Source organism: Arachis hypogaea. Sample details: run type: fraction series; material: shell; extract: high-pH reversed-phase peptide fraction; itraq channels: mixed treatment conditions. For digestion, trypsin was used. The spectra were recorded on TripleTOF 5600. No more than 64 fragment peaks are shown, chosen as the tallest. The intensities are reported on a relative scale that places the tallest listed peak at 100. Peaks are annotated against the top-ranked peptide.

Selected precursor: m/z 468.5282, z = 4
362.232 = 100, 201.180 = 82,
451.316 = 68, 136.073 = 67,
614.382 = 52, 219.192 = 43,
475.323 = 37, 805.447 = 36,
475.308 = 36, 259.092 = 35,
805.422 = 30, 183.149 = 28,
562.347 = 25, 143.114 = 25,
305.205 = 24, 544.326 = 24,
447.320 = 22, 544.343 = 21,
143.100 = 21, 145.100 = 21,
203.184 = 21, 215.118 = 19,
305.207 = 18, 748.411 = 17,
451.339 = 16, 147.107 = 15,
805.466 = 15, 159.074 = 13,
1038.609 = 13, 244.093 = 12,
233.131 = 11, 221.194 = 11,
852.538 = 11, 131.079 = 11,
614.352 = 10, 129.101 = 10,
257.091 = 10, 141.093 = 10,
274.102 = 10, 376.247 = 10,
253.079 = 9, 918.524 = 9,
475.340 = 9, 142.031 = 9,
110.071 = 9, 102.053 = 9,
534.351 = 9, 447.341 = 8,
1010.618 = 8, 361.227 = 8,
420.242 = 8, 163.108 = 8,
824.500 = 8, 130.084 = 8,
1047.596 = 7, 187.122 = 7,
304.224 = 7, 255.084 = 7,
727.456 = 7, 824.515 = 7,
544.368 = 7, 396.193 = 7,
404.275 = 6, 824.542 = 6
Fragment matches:
451.316 → y1
614.382 → y2
727.456 → y3
824.515 → y4
362.232 → b1
475.323 → b2
562.347 → b3
748.411 → b5
805.447 → b6
918.524 → b7
544.343 → b3-H2O
447.320 → a2
534.351 → a3
244.093 → internal ADG
274.102 → internal SAD
136.073 → immonium Y
Possible peptides:
- [iTRAQ8plex]-GLSADGIEPLYK[iTRAQ8plex] [0.99]
Precursor error: +9.4 ppm | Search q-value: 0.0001 | Order not fixed by the main ion series: A4-D5